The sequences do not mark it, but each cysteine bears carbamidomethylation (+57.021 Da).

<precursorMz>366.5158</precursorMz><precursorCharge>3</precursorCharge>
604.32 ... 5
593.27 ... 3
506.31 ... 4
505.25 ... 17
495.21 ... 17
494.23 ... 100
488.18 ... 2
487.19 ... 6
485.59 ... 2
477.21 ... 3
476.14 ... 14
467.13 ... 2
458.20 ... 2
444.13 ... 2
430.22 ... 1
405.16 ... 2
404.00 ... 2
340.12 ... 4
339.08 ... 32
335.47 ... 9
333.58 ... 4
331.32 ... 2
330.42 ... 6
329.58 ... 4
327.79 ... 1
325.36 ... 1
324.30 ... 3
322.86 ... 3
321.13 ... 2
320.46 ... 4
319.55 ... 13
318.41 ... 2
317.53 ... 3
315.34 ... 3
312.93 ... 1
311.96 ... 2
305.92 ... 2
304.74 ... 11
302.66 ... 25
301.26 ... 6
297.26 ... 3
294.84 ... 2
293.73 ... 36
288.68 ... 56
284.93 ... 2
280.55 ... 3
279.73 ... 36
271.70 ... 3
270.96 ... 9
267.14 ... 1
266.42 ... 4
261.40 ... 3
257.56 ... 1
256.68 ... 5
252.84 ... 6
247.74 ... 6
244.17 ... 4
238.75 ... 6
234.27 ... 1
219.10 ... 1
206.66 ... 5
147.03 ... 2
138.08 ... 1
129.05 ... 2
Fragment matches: y4 at 494.23, y4(2+) at 247.74, y5 at 593.27, y5(2+) at 297.26, b4 at 505.25, b5 at 604.32, b5(2+) at 302.66, b5-H2O(2+) at 293.73, b8(2+) or y8(2+) at 476.14, y4+i at 495.21, b4+i at 506.31
Best match: M(+15.99)KQTVEAM(+15.99)K
Chance of being right: 98%
Mods: oxidation on M1 and oxidation on M8; Chemical formula: C44H80N12O16S2; Calculated monoisotopic mass: 1096.5257 Da; Mass error: -0.1 ppm; Bond coverage: 2 of 8; Protein match: Inter-alpha-trypsin inhibitor heavy chain H2 (ITIH2, P19823); Protein positions: 326-334; Measured neutral mass: 1096.526 Da

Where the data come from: Sampled organism(s): Homo sapiens. Digestion of the proteins employed trypsin. These are CID spectra acquired on LTQ Orbitrap Velos. MS2 resolution: low (0.5 m/z tolerance).